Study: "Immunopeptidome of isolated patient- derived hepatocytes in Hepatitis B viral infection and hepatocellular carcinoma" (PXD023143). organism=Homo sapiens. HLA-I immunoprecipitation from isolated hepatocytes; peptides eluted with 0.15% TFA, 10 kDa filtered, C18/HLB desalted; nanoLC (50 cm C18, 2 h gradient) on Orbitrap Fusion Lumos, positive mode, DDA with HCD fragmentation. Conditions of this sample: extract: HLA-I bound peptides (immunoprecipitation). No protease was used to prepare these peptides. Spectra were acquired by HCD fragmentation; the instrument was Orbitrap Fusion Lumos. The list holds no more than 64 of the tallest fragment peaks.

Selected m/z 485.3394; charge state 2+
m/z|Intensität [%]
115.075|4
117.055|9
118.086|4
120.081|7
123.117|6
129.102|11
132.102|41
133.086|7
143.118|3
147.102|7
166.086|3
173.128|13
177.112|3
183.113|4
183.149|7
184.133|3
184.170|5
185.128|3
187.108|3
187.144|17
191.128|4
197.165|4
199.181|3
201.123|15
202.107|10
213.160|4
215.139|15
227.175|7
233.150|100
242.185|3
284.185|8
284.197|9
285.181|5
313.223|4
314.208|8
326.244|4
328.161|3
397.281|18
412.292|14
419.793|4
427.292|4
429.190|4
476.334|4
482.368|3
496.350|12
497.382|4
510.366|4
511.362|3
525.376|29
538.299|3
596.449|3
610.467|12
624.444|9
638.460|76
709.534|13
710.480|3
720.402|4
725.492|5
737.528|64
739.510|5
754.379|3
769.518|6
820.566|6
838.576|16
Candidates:
#1 KLAVLLVTL, probability 0.99
Formula: C47H88N10O11 | Theoretical neutral mass: 968.6634 Da | Mass error: +0.9 ppm | Explained intensity: 72% | Backbone bonds with an ion: 7 of 8 | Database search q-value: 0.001 | Source protein: Protein unc-93 homolog B1 (UNC93B1, Q9H1C4) | Residues: 496-504
Ion assignments: 132.10 y1 | 173.13 internal VT-CO | 183.11 internal VT-H2O | 185.13 internal LA | 199.18 internal LL-CO | 201.12 internal VT | 213.16 internal VL | 215.14 y2-H2O | 227.18 internal LL | 233.15 y2 | 242.19 b2 | 284.20 internal LAV | 313.22 b3 | 314.21 y3-H2O | 326.24 internal VLL | 397.28 internal LAVL | 412.29 b4 | 419.79 b8 2+ | 427.29 y4-H2O | 476.33 precursor-H2O 2+ | 497.38 a5 | 525.38 b5 | 610.47 a6 | 638.46 b6 | 709.53 a7 | 710.48 y7-H2O | 737.53 b7 | 820.57 b8-H2O | 838.58 b8